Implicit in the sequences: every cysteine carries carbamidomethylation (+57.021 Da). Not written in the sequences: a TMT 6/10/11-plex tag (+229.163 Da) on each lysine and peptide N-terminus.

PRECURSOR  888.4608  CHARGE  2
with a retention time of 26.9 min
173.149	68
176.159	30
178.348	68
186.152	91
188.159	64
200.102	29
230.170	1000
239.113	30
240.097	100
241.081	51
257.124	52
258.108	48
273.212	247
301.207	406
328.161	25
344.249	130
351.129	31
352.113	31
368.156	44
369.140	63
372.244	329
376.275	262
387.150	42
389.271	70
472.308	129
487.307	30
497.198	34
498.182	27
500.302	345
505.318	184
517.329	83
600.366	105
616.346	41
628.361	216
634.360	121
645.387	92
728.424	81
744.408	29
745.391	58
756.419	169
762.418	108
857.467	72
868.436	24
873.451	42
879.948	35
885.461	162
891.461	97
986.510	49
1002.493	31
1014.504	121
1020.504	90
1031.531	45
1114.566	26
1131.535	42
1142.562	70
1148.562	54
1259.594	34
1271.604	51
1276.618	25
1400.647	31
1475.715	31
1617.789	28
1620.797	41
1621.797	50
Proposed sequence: AAQQQEEQEEK - high
Elemental formula: C68[13C]8H124N18[15N]2O28
Share of listed intensity explained: 85%
Backbone bonds with an ion: 10 of 10
Measured neutral mass: 1774.907 Da
Residues the ladder does not order: none
Annotation: y1 = 376.275, y2 = 505.318, y3 = 634.360, y4 = 762.418, y5 = 891.461, y6 = 1020.504, y7 = 1148.562, y8 = 1276.618, y10 = 1475.715, b1 = 301.207, b2 = 372.244, b3 = 500.302, b4 = 628.361, b5 = 756.419, b6 = 885.461, b7 = 1014.504, b8 = 1142.562, b9 = 1271.604, b10 = 1400.647, y2-H2O = 487.307, y3-H2O = 616.346, y4-H2O = 744.408, y4-NH3 = 745.391, y5-H2O = 873.451, y6-H2O = 1002.493, y7-NH3 = 1131.535, y8-NH3 = 1259.594, b6-NH3 = 868.436, a1 = 273.212, a2 = 344.249, a3 = 472.308, a4 = 600.366, a5 = 728.424, a6 = 857.467, a7 = 986.510, a8 = 1114.566, p-NH3 2+ = 879.948, int(AQ) = 200.102, int(QE-H2O) = 240.097, int(QQ) = 257.124, int(QE) = 258.108, int(AQQ) = 328.161, int(QEE-H2O) = 369.140, int(QEE) = 387.150, whole tag = 230.170

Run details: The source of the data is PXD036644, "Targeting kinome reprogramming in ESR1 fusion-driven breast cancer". Species listed for the study: Homo sapiens and Mus musculus. Sample conditions: material: patient-derived xenograft tumor; clinical group: ER-positive breast cancer; fraction: 04. Proteolysis: trypsin. Fragmentation: HCD; instrument: LTQ Orbitrap.